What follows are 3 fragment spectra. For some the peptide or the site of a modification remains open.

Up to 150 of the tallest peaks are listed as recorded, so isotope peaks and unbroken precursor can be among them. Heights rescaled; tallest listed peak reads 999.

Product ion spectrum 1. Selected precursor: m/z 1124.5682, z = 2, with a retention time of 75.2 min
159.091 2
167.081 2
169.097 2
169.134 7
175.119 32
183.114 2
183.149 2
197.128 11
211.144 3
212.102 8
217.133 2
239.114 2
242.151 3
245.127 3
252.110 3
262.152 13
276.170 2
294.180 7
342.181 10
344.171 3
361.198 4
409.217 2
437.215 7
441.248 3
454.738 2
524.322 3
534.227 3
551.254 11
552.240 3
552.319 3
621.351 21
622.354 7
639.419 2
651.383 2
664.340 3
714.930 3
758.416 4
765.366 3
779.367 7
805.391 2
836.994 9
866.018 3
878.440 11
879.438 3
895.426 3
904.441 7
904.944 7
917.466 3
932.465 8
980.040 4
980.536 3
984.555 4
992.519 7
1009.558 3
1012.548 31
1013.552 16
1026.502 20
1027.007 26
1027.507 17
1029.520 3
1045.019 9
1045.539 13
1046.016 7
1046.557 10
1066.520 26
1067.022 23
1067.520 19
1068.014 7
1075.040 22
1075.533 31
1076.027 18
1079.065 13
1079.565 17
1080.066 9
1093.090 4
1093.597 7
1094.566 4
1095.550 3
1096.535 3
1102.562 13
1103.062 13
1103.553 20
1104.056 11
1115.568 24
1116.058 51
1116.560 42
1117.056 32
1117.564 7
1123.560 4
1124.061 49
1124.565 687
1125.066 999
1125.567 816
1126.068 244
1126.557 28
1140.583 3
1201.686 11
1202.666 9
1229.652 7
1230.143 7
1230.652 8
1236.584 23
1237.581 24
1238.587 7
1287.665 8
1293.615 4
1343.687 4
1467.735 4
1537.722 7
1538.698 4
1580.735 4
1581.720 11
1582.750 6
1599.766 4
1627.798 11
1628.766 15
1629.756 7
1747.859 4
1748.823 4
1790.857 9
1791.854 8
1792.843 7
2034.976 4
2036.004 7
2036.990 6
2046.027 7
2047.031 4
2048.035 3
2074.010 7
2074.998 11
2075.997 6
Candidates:
#1 VPPFPLPLEPC(cam)TQEFLWR plus a sodium ion in place of a proton (+21.982 Da), site not determined (0.90)
Precursor neutral mass: 2247.122 Da
What each peak is: 175.12 y1; 361.20 y2; 621.35 y4; 878.44 y6; 1236.58 y9; 904.44 y14 2+; 1026.50 y16 2+; 1075.04 y17 2+; 197.13 b2; 294.18 b3; 441.25 b4; 651.38 b6; 1012.55 b9; 1627.80 b14; 2074.01 b17; 344.17 y2-NH3; 1580.74 y12-NH3; 1790.86 y14-NH3; 895.43 y14-H2O 2+; 2034.98 y16-NH3; 1066.52 y17-NH3 2+; 276.17 b3-H2O; 169.13 a2; 984.56 a9; 2046.03 a17; 1115.57 parent-H2O 2+; 1116.06 parent-NH3 2+; 1124.57 parent 2+; 183.15 PL-CO internal; 211.14 PL internal; 217.13 PF-CO internal; 245.13 PF internal; 342.18 PPF internal; 552.32 PPFPL internal; 159.09 immonium W; 622.35 y4 isotope; 879.44 y6 isotope; 904.94 y14 2+ isotope; 1013.55 b9 isotope; 1027.01 y16 2+ isotope; 1027.51 y16 2+ 2nd isotope; 1067.02 y17-NH3 2+ isotope; 1067.52 y17-NH3 2+ 2nd isotope; 1068.01 y17-NH3 2+ 3rd isotope; 1075.53 y17 2+ isotope; 1076.03 y17 2+ 2nd isotope; 1116.56 parent-NH3 2+ isotope; 1117.06 parent-NH3 2+ 2nd isotope; 1117.56 parent-NH3 2+ 3rd isotope; 1125.07 parent 2+ isotope; 1125.57 parent 2+ 2nd isotope; 1126.07 parent 2+ 3rd isotope; 1237.58 y9 isotope; 1238.59 y9 2nd isotope; 1791.85 y14-NH3 isotope; 1792.84 y14-NH3 2nd isotope; 2047.03 a17 isotope; 2048.04 a17 2nd isotope; 2075.00 b17 isotope; 2076.00 b17 2nd isotope

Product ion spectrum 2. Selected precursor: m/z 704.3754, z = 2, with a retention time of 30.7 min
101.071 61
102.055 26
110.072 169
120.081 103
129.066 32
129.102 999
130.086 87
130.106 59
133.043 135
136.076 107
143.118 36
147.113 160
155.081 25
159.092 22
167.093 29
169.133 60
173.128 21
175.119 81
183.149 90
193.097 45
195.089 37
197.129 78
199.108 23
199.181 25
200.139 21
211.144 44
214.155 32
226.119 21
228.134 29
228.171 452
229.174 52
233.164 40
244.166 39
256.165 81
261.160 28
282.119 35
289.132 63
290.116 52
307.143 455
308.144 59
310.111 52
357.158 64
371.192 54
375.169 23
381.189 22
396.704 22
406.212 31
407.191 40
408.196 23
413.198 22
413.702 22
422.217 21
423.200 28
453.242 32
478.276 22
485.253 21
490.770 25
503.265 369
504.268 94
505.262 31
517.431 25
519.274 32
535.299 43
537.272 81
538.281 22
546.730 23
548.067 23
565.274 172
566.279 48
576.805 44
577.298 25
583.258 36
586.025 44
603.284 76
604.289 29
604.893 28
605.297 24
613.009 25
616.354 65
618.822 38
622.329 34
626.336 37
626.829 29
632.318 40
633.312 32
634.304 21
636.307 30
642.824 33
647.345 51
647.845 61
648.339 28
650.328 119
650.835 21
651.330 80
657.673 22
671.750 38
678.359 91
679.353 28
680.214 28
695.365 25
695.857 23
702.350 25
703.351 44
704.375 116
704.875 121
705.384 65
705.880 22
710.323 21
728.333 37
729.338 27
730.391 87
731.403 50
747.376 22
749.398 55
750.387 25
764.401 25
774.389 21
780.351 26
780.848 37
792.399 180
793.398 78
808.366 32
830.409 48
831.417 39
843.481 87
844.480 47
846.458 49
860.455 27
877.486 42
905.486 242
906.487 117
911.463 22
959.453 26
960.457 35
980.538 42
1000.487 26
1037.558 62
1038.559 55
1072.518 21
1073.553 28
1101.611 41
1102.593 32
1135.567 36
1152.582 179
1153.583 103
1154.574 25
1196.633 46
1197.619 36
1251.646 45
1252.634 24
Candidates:
#1 (cam)-VVDGHLNLPVC(cam)K (0.90)
Modified residues: carbamidomethylation on the N-terminus and carbamidomethylation on C11 | Calculated mass: 1406.7340 Da | Precursor mass error: +1.6 ppm | Precursor neutral mass: 1406.736 Da | Residues the ladder does not order: none
What each peak is: 147.11 y1; 307.14 y2; 406.21 y3; 503.27 y4; 616.35 y5; 730.39 y6; 843.48 y7; 980.54 y8; 490.77 y8 2+; 1037.56 y9; 1152.58 y10; 1251.65 y11; 626.34 y11 2+; 256.17 b2; 371.19 b3; 565.27 b5; 678.36 b6; 792.40 b7; 396.70 b7 2+; 905.49 b8; 453.24 b8 2+; 1101.61 b10; 130.09 y1-NH3; 289.13 y2-H2O; 290.12 y2-NH3; 485.25 y4-H2O; 1135.57 y10-NH3; 774.39 b7-H2O; 129.10 a1; 228.17 a2; 764.40 a7; 877.49 a8; 695.37 parent-H2O 2+; 695.86 parent-NH3 2+; 704.38 parent 2+; 167.09 GH-CO internal; 169.13 PV-CO internal; 183.15 LP-CO internal; 195.09 GH internal; 197.13 PV internal; 200.14 LN-CO internal; 211.14 LP internal; 228.13 LN internal; 357.16 PVC(cam) internal; 422.22 GHLN internal; 423.20 DGHL internal; 478.28 HLNL internal; 110.07 immonium H; 133.04 immonium C(cam); 130.11 a1 isotope; 229.17 a2 isotope; 308.14 y2 isotope; 504.27 y4 isotope; 566.28 b5 isotope; 704.88 parent 2+ isotope; 793.40 b7 isotope; 844.48 y7 isotope; 906.49 b8 isotope; 1038.56 y9 isotope; 1153.58 y10 isotope

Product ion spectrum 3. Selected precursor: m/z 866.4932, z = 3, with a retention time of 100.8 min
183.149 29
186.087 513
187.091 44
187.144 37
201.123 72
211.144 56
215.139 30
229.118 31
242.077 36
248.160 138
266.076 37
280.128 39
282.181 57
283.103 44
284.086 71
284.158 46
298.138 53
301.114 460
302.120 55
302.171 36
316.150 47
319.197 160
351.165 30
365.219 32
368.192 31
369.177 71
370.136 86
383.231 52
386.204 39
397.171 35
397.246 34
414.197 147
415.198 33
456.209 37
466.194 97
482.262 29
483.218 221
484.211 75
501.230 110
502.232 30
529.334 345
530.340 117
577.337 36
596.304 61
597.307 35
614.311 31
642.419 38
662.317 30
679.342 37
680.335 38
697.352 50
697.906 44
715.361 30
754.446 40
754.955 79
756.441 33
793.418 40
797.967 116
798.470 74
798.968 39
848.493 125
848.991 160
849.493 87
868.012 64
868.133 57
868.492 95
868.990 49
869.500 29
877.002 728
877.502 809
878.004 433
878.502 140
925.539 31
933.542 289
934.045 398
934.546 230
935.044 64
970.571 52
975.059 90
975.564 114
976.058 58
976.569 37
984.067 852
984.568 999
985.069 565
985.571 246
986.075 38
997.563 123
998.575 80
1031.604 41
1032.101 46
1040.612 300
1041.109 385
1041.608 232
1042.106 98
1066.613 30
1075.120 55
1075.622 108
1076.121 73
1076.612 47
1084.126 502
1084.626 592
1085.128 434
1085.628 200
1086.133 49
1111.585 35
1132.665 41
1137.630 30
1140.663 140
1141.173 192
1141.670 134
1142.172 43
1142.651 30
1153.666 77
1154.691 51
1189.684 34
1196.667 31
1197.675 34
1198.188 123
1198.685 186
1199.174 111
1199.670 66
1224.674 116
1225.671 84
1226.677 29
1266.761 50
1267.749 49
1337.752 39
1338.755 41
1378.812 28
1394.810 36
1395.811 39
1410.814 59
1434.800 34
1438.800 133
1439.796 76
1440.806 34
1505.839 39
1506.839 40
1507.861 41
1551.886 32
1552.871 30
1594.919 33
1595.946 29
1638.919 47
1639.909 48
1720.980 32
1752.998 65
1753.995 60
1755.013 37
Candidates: none found
Precursor neutral mass: 2596.458 Da

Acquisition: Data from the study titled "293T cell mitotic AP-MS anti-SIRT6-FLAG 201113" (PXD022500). Taxon: Homo sapiens. The sample: strain: HEK293T; material: cells; treatment: paclitaxel (mitotic arrest); time: mitosis; medium: DMEM with 10% fetal bovine serum; extract: anti-FLAG immunoprecipitation, in-gel digest. For digestion, trypsin was used. Measured on Q Exactive HF (HCD).